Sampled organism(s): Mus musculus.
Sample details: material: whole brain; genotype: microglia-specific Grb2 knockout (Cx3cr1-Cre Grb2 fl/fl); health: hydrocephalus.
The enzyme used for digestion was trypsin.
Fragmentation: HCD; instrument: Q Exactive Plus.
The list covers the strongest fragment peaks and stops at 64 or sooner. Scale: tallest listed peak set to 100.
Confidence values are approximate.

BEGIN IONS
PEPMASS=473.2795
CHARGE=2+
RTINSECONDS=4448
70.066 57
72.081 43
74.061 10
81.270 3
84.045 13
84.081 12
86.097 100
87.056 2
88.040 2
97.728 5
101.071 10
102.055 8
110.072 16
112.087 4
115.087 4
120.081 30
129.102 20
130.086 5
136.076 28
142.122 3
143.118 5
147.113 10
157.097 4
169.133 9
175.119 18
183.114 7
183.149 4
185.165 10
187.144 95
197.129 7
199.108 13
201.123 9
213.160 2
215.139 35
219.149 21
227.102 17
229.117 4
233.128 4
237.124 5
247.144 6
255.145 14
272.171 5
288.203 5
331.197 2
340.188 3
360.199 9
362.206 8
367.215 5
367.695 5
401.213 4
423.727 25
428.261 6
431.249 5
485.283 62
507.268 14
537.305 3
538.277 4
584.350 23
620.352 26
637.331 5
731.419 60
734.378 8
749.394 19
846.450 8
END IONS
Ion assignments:
immonium P 70.066
immonium V 72.081
a1 74.061
immonium L/I 86.097
immonium R-NH3 112.087
immonium F 120.081
int. VG-CO 129.102
int. VG 157.097
y1 175.119
a2 187.144
b2-H2O 197.129
b2 215.139
int. FV-CO 219.149
int. FV 247.144
y2-NH3 255.145
y2 272.171
b3 362.206
y4 428.261
y5 485.283
y6 584.350
y7 731.419
Candidate: TIFVGGVPR, 99%
Molecular formula: C44H72N12O11 | Calculated mass: 944.5444 Da | Precursor mass error: +0.1 ppm | Observed mass: 944.544 Da | Residues the ladder does not order: T1-I2, G6-V7